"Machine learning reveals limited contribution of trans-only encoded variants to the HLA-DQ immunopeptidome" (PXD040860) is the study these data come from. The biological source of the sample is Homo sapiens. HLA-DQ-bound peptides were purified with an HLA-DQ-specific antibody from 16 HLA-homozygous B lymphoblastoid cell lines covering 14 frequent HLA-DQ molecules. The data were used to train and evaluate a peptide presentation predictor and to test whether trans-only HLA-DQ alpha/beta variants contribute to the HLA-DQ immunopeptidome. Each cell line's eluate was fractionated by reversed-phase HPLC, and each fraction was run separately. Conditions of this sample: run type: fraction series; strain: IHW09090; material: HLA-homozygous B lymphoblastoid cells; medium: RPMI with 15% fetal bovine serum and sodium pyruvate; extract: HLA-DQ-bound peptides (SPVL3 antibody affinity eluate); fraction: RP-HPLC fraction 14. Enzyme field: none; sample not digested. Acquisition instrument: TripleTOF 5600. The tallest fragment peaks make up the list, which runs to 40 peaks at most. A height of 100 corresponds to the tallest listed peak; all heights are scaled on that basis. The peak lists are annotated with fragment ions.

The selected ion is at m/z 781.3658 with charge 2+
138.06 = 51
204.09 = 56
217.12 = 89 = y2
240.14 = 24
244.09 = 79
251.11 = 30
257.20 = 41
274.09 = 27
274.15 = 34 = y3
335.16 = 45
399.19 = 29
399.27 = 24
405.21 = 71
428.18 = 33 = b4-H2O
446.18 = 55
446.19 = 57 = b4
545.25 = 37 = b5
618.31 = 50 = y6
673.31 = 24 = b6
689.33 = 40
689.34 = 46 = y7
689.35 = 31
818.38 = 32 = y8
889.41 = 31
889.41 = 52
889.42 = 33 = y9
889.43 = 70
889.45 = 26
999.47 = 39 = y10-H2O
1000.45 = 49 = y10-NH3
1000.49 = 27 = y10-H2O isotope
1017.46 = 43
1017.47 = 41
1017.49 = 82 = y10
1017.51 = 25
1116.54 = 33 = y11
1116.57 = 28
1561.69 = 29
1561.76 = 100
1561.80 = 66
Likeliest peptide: TTDQVQAEAKESGPT 99%
Formula: C63H104N18O28; Precursor mass error: -6.2 ppm; Share of listed intensity explained: 37%; Bond coverage: 8 of 14; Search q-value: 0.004; Order taken from the database: T1-Q4, K10-S12, P14-T15